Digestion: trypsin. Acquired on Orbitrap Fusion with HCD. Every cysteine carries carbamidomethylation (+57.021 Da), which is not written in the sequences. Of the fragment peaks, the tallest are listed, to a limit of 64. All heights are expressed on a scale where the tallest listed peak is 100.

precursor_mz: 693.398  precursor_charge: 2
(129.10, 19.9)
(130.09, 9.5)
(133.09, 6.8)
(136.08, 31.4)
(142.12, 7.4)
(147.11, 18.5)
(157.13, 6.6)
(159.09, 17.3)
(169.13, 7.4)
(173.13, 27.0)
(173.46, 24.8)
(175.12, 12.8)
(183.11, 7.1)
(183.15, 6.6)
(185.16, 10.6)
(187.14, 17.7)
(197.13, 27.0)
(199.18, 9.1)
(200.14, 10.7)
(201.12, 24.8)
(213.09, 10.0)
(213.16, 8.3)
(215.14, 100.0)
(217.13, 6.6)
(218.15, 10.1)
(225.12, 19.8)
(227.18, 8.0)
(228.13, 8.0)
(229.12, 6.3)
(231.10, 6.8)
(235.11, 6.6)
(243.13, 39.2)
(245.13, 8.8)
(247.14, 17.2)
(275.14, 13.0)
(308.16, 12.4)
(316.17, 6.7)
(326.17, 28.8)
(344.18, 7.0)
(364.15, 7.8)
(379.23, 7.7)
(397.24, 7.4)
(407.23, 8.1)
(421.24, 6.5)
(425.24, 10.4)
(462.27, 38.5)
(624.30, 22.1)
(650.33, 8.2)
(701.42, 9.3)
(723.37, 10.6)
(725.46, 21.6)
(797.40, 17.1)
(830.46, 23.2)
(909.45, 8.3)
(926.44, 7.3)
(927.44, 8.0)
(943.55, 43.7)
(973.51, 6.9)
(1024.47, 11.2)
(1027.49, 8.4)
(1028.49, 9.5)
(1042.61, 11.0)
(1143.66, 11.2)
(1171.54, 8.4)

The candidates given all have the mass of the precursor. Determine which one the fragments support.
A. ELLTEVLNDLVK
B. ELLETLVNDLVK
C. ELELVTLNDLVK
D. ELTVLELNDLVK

Choice D, ELTVLELNDLVK. Ion types: b and y; matched: 4 for A, 3 for B, 4 for C and 8 for D.

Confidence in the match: 95%
Identified fragments: y(1)+ 147.11, y(6)+ 701.42, y(7)+ 830.46, y(8)+ 943.55, y(9)+ 1042.61, y(10)+ 1143.66, b(2)+ 243.13, b(3)+ 344.18, y(1)-H2O+ 129.10, y(1)-NH3+ 130.09, b(2)-H2O+ 225.12, b(3)-H2O+ 326.17, b(4)-H2O+ 425.24, a(2)+ 215.14
Probable co-eluting peptide: ELLTEFGMPFAK/2 at m/z 691.85, with y(2)+ 218.15, y(4)+ 462.27, y(6)+ 650.33, y(7)+ 797.40, y(8)+ 926.44, y(9)+ 1027.49